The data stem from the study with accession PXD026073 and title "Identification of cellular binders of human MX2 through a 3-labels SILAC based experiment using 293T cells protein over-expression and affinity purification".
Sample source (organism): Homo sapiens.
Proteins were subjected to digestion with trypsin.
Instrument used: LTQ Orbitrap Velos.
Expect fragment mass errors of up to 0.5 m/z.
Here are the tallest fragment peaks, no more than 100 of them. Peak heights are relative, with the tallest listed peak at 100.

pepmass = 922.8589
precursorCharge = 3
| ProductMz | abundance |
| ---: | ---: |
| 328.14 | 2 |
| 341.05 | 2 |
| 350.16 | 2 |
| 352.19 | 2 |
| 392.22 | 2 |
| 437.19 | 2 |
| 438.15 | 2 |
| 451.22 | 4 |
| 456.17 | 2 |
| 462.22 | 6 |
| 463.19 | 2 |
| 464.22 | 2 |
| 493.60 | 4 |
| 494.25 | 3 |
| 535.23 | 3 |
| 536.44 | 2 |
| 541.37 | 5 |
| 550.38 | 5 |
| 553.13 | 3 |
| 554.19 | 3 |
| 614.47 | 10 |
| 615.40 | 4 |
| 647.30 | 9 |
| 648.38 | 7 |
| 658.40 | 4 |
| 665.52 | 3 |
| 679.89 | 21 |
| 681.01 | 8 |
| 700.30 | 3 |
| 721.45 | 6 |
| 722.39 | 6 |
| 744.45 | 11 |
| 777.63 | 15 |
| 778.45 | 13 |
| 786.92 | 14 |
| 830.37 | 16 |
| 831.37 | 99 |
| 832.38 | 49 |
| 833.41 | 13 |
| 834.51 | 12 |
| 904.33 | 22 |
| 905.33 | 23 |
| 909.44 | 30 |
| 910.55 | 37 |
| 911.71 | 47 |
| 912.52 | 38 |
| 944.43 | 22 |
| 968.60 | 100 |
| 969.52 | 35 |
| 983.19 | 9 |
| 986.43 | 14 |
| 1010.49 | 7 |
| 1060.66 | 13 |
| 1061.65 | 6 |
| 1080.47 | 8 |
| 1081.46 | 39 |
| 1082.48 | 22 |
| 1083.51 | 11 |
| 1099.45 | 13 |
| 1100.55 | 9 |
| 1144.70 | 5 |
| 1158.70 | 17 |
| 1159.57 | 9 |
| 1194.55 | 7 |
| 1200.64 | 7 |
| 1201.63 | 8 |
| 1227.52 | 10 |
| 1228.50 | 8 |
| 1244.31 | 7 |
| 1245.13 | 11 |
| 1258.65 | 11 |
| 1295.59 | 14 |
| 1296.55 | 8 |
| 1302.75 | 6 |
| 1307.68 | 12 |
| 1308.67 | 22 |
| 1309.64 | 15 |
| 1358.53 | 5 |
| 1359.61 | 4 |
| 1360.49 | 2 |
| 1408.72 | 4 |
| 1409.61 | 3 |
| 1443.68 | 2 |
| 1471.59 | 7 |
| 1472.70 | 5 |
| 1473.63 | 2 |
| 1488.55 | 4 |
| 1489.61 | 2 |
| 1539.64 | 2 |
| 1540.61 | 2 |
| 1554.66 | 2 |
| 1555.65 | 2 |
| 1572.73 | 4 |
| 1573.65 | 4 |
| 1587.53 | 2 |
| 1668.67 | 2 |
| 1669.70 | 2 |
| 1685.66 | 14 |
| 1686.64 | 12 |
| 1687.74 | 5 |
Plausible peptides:
#1 R[Label:13C(6)]WLPAGDALLQMITIHLPSPVTAQK[Label:2H(4)]: confident, 99%
Monoisotopic mass: 2765.5660 Da
Explained intensity: 58%
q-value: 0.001
Organism: Homo sapiens
Ion assignments: y3 = 350.16, y4 = 451.22, b3 = 462.22, b3 iso1 = 463.19, b9++ = 493.60, b11++ = 614.47, y6 = 647.30, b12++ = 679.89, b14++ = 786.92, b23+++ = 830.37, y8 = 831.37, y8 iso1 = 832.38, b16++ = 911.71, y9 = 944.43, b17++ = 968.60, y18++ = 983.19, b9 = 986.43, b19++ = 1060.66, y10 = 1081.46, b10 = 1099.45, b10 iso1 = 1100.55, b21++ = 1158.70, y11 = 1194.55, b11 = 1227.52, b11 iso1 = 1228.50, b23++ = 1245.13, y12 = 1295.59, y12 iso1 = 1296.55, y24++ = 1302.75, b24++ = 1308.67, b12 = 1358.53, b12 iso1 = 1359.61, y13 = 1408.72, y13 iso1 = 1409.61, b13 = 1471.59, b13 iso1 = 1472.70, y14 = 1539.64, y14 iso1 = 1540.61, b14-NH3 = 1555.65, b14 = 1572.73, b14 iso1 = 1573.65, b15 = 1685.66, b15 iso1 = 1686.64